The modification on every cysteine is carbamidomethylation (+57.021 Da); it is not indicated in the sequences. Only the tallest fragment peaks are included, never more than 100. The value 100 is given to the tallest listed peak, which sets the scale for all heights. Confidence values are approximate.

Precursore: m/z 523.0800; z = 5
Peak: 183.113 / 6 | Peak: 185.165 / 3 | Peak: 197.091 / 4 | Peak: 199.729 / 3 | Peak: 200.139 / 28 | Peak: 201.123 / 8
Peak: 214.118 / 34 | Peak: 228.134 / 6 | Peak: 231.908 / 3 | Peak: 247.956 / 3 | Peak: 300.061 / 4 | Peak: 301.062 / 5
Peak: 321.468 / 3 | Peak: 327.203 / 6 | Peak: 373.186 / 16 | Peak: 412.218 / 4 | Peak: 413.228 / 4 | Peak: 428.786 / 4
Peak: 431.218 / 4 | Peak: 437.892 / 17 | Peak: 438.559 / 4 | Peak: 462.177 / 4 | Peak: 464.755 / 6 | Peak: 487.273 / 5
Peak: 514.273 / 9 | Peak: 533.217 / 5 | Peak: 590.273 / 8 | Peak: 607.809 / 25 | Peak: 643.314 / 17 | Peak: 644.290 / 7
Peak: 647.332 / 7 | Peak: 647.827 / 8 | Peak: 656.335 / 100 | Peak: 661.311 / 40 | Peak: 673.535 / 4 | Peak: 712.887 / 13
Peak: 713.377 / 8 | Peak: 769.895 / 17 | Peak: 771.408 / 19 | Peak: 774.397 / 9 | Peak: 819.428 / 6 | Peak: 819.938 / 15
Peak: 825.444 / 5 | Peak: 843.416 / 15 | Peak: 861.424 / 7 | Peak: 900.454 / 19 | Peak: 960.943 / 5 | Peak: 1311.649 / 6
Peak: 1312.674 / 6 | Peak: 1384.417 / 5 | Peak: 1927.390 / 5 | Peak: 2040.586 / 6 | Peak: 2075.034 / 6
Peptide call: KCPFGALSIVNLPSNLEKETTHR
Conf.: 0.99
Precursor error: +1.8 ppm
Matched intensity: 78%
Backbone bonds with an ion: 13 of 22
Protein match: ATP-binding cassette sub-family E member 1 (ABCE1, P61221)
Residues the ladder does not order: K1-G5, N11-L12, S14-L16, T21-R23
Interpreted peaks: y3 +THR at 413.228; y4 +T at 514.273; y5 +E at 643.314; y6 +K at 771.408; y7 +E at 900.454; y10(2+) +SNL at 607.809; y11 +P at 1311.649; y11(2+) at 656.335; y11(3+) at 437.892; y13(2+) +NL at 769.895; y14(2+) +V at 819.428; b5 at 590.273; b6 +A at 661.311; b7 +L at 774.397; b8 +S at 861.424; b8(2+) at 431.218; y11-H2O(2+) at 647.332; y11-NH3(2+) at 647.827; b6-NH3 at 644.290; b8-H2O at 843.416; LS-H2O internal at 183.113; NL-CO internal at 200.139; LS internal at 201.123; VN internal at 214.118; NL internal at 228.134; IVN internal at 327.203; PFGA internal at 373.186; NLPS internal at 412.218; CPFG internal at 462.177

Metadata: The sample was taken from Homo sapiens. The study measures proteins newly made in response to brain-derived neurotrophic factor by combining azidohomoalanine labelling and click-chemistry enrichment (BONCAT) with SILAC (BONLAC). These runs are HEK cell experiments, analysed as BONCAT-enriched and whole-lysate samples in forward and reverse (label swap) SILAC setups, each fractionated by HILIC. Sample details: material: cultured cells; fraction: HILIC fraction 13. Cleaved with trypsin. Fragmentation was carried out by HCD.